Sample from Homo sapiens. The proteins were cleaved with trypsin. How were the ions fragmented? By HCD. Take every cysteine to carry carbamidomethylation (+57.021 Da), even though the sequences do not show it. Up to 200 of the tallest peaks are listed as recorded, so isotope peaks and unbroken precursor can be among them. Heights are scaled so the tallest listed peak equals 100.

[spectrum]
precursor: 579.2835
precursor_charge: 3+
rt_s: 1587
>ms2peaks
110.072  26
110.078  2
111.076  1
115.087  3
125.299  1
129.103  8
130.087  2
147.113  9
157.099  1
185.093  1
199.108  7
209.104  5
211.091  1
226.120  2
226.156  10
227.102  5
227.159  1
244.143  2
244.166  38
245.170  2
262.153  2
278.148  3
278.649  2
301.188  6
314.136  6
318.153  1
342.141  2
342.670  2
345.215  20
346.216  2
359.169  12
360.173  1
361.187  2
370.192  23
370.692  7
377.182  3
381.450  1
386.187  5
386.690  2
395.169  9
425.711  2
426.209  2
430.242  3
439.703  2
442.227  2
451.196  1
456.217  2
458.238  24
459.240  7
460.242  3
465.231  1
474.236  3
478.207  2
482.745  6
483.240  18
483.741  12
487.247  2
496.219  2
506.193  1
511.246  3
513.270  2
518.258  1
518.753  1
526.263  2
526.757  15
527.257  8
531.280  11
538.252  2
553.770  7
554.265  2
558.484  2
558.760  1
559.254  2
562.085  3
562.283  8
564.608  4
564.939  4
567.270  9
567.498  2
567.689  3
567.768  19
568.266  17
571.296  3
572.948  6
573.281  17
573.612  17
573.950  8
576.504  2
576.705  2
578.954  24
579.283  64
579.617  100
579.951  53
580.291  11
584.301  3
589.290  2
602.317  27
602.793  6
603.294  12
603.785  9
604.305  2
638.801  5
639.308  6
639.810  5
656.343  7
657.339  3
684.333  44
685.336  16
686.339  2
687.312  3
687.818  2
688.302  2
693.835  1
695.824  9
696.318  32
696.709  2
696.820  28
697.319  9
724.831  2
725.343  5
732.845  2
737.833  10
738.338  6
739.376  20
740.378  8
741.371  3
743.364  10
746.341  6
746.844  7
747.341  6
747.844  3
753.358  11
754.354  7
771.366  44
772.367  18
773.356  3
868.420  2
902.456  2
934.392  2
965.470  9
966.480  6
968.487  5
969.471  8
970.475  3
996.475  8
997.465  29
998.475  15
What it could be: {"SRDVPESPQ[+0.9840]HAADTPK": "almost certain"}
Calculated monoisotopic mass: 1734.8173 Da
Error: +6.5 ppm
Residues the ladder does not order: S1-R2
Peak annotations:
* 579.617 = parent^3 iso1
* 579.283 = parent^3
* 579.951 = parent^3 iso2
* 684.333 = b6
* 771.366 = b7
* 244.166 = y2
* 696.318 = b13^2
* 997.465 = b9
* 696.820 = b13^2 iso1
* 602.317 = y6
* 110.072 = imm. H
* 458.238 = b4
* 370.192 = y7^2
* 739.376 = y7
* 345.215 = y3
* 567.768 = b10^2
* 483.240 = y9^2
* 772.367 = b7 iso1
* 573.612 = parent-18^3 iso1
* 568.266 = b10^2 iso1
* 573.281 = parent-18^3
* 685.336 = b6 iso1
* 998.475 = b9 iso1
* 526.757 = y10^2
* 483.741 = y9^2 iso1
* 359.169 = b3
* 580.291 = parent^3 iso3
* 531.280 = y5
* 753.358 = b7-18
* 737.833 = b14-18^2
* 226.156 = y2-18
* 697.319 = b13^2 iso2
* 395.169 = internal-HAAD
* 965.470 = y9
* 147.113 = y1
* 969.471 = a9
* 740.378 = y7 iso1
* 527.257 = y10^2 iso1
* 573.950 = parent-18^3 iso2
* 129.103 = y1-18
* 656.343 = a6
* 746.844 = b14^2
* 459.240 = b4 iso1
* 199.108 = internal-TP
* 370.692 = y7^2 iso1
* 738.338 = b14-18^2 iso1
* 966.480 = y9 iso1
* 747.341 = b14^2 iso1
* 639.308 = b12^2 iso1
* 314.136 = internal-PES
* 386.187 = b7^2
* 638.801 = b12^2
* 227.102 = internal-PE
* 639.810 = b12^2 iso2
* 209.104 = internal-HA
* 377.182 = b7-18^2
* 970.475 = a9 iso1
* 278.148 = b5^2
* 747.844 = b14^2 iso2
* 430.242 = a4
* 584.301 = y6-18
* 687.312 = b13-18^2
* 460.242 = b4 iso2
* 474.236 = y9-18^2
* 346.216 = y3 iso1
* 687.818 = b13-18^2 iso1
* 868.420 = b8
* 425.711 = b8-18^2
* 278.649 = b5^2 iso1
* 686.339 = b6 iso2
* 342.141 = b3-17
* 426.209 = b8-18^2 iso1
* 130.087 = y1-17
* 513.270 = y5-18
* 244.143 = b2
* 245.170 = y2 iso1
* 342.670 = b6^2
* 361.187 = y7-18^2
* 559.254 = b10-17^2
* 386.690 = b7^2 iso1
* 185.093 = internal-SP
* 360.173 = b3 iso1
* 227.159 = y2-18 iso1
* 558.760 = b10-18^2
* 451.196 = internal-SPQ[+0.9840]H
* 157.099 = internal-SP-28
* 111.076 = imm. H iso1